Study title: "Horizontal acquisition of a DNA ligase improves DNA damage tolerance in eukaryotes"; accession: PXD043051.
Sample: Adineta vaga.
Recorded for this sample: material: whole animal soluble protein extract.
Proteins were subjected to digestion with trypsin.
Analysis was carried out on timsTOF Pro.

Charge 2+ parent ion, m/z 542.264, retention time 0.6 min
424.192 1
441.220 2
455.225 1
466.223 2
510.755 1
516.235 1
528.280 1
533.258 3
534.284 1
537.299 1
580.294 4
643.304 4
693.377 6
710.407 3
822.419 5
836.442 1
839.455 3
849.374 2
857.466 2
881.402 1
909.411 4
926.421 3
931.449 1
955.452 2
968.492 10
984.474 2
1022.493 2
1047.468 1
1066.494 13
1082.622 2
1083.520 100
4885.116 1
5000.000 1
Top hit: DEEIRHER
ID confidence: 0.99
Also possible: -
Modifications: none; Formula: C43H70N16O17; Intensity explained: 77%; Bond coverage: 5 of 7; Neutral mass: 1082.513 Da
Fragment annotation:
| m/z | ion |
|---|---|
| 441.22 | y(3) |
| 710.41 | y(5) |
| 839.46 | y(6) |
| 968.49 | y(7) |
| 643.30 | b(5) |
| 909.41 | b(7) |
| 424.19 | y(3)-NH3 |
| 580.29 | y(4)-NH3 |
| 693.38 | y(5)-NH3 |
| 822.42 | y(6)-NH3 |
| 533.26 | p-H2O++ |
| 1083.52 | p |
| 528.28 | int EEIR |